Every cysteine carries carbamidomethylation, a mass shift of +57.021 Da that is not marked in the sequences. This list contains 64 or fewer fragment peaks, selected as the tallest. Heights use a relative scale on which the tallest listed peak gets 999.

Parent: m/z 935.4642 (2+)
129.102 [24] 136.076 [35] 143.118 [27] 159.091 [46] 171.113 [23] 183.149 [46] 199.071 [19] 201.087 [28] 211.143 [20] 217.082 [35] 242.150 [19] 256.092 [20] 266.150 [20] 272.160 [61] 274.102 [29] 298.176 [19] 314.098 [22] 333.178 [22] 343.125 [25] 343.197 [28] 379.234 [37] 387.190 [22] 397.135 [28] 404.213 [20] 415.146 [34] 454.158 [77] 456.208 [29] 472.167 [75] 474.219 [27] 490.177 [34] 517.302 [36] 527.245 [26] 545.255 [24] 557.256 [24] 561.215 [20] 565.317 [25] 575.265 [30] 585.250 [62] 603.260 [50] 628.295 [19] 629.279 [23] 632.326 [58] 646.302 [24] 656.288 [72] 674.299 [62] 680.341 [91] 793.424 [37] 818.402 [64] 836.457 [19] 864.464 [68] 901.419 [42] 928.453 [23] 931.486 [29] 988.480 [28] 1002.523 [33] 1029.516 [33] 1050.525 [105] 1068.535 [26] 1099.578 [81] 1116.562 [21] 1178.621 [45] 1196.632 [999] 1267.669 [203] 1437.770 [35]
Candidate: ESDTGLAPPALWDLAADK
Match confidence: confident, 99%
Mods: none
Formula: C83H128N20O29
Calculated mass: 1868.9156 Da
Precursor error: -0.9 ppm
Explained intensity: 75%
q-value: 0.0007
Protein match: 26S proteasome regulatory subunit 7 (Psmc2, P46471)
Residues: 67-84
Organism: Mus musculus
Residues whose order the peaks leave open: E1-S2, D3-T4, A16-K18
Fragment annotation: 333.18 (y3), 404.21 (y4), 517.30 (y5), 632.33 (y6), 818.40 (y7), 931.49 (y8), 1002.52 (y9), 1099.58 (y10), 1196.63 (y11), 1267.67 (y12), 1437.77 (y14), 217.08 (b2), 490.18 (b5), 603.26 (b6), 674.30 (b7), 129.10 (y1-H2O), 387.19 (y4-NH3), 1178.62 (y11-H2O), 199.07 (b2-H2O), 314.10 (b3-H2O), 415.15 (b4-H2O), 472.17 (b5-H2O), 585.25 (b6-H2O), 656.29 (b7-H2O), 575.27 (a6), 646.30 (a7), 143.12 (internal GL-CO), 171.11 (internal GL), 242.15 (internal GLA), 256.09 (internal DTG-H2O), 266.15 (internal APP), 272.16 (internal TGL), 274.10 (internal DTG), 343.20 (internal TGLA), 379.23 (internal LAPP), 565.32 (internal PPALW), 680.34 (internal PPALWD), 159.09 (Imm-W)

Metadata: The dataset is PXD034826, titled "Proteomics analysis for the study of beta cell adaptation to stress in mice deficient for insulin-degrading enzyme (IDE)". Sample: Mus musculus. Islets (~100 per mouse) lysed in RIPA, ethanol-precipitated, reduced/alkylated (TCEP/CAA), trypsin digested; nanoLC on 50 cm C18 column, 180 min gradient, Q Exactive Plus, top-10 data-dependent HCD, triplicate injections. Experimental condition: strain: NOD; material: pancreatic islets. Digested with trypsin. Note that fragments of known charge are reported as if singly charged.